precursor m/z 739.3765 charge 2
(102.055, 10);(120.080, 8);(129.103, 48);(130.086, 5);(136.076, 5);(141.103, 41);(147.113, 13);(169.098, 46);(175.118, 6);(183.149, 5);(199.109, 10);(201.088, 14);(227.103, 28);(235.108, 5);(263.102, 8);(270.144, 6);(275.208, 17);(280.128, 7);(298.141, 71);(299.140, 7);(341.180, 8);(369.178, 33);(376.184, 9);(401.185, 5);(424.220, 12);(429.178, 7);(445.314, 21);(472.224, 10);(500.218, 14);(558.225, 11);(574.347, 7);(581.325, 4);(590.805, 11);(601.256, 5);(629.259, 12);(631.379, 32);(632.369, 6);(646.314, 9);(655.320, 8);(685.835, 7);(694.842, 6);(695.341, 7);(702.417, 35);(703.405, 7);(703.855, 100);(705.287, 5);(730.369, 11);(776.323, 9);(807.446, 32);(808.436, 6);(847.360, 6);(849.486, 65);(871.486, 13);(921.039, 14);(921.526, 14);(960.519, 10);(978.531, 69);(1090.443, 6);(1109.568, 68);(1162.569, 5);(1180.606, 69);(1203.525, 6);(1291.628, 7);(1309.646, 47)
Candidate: APEAMEFAGEGLKK
Probability correct: 0.99
Elemental formula: C65H104N16O21S; Error: +6.9 ppm; Precursor neutral mass: 1476.738 Da; Peptide ends: one end was not made by the enzyme
Assigned peaks:
  102.055 E immonium
  120.080 F immonium
  129.103 y1-H2O
  130.086 y1-NH3
  141.103 a2
  147.113 y1
  169.098 b2
  199.109 int(PE-CO)
  201.088 int(EA)
  227.103 int(PE)
  270.144 a3
  275.208 y2
  280.128 b3-H2O
  298.141 b3
  341.180 a4
  369.178 b4
  429.178 int(PEAM)
  445.314 y4
  472.224 a5
  500.218 b5
  558.225 int(PEAME)
  590.805 y11^2
  629.259 b6
  631.379 y6
  655.320 y12^2
  694.842 y13-H2O^2
  695.341 y13-NH3^2
  702.417 y7
  703.855 y13^2
  730.369 parent-H2O^2
  776.323 b7
  847.360 b8
  849.486 y8
  960.519 y9-H2O
  978.531 y9
  1090.443 b11
  1109.568 y10
  1180.606 y11
  1203.525 b12
  1291.628 y12-H2O
  1309.646 y12

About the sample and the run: The sample was obtained from Desulfofundulus sp. TPOSR. Sample details: strain: TPOSR (DSM 110707); genome: GCF_011393055.1; material: cells; treatment: lactate (20 mM) as electron donor; time: mid-exponential phase. The proteins were cleaved with trypsin. Fragmentation: HCD; instrument: Orbitrap Exploris 480.